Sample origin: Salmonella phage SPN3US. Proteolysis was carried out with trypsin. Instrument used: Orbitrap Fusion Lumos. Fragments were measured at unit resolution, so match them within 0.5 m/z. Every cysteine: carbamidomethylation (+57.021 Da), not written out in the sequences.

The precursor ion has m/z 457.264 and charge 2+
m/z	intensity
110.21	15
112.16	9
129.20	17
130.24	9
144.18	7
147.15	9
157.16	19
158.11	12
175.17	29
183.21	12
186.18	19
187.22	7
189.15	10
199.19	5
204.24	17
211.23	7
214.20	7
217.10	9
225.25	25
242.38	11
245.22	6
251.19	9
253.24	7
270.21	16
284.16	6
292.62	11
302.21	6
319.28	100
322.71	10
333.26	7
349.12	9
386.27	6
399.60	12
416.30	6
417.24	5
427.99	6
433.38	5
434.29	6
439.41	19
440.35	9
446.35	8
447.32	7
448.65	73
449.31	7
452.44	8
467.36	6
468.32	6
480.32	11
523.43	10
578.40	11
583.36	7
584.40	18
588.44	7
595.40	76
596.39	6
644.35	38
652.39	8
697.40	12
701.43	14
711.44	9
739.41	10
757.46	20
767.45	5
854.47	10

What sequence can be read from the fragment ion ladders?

Neutral precursor mass: 912.513 Da, from m/z 457.264 at charge 2+.

With water plus a proton (19.018) as the starting point, the y ladder from the C-terminus reads:
y1 175.17: +156.15 = R
y3 319.28: +144.11 = a mass that would fit G + S
y4 434.29: +115.01 = D
y6 644.35: +210.06 = a mass that would fit L/I + P
y7 757.46: +113.11 = L/I
Subtracting the last y ion from MH+: 156.06 = R

The b series is read from the N-terminus and starts from a proton (1.007):
b2 270.21: +269.20 = a mass that would fit L/I + R
b4 480.32: +210.11 = a mass that would fit L/I + P
b5 595.40: +115.08 = D
b6 652.39: +56.99 = G
b7 739.41: +87.02 = S
Last b ion to whole peptide (MH+, less water): 156.10 = R

So far the sequence reads RL<gap 210.11>DGSR, with masses in place of the unread parts. L stands for leucine or isoleucine, which have the same mass.

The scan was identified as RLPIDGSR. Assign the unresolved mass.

PI weighs 210.137, for the gap of 210.11.
Total: 912.514 Da calculated, 912.513 Da from the precursor.

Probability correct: 99%
What each peak is: y1+ 175.17 | y3+ 319.28 | y4+ 434.29 | y6+ 644.35 | y6++ 322.71 | y7+ 757.46 | b2+ 270.21 | b4+ 480.32 | b5+ 595.40 | b6+ 652.39 | b7+ 739.41 | y1-H2O+ 157.16 | y2-NH3+ 245.22 | y3-NH3+ 302.21 | y4-H2O+ 416.30 | b2-NH3+ 253.24 | b5-NH3+ 578.40 | a1+ 129.20 | a4+ 452.44 | a7+ 711.44 | prec-H2O++ 448.65 | b5+ iso1 596.39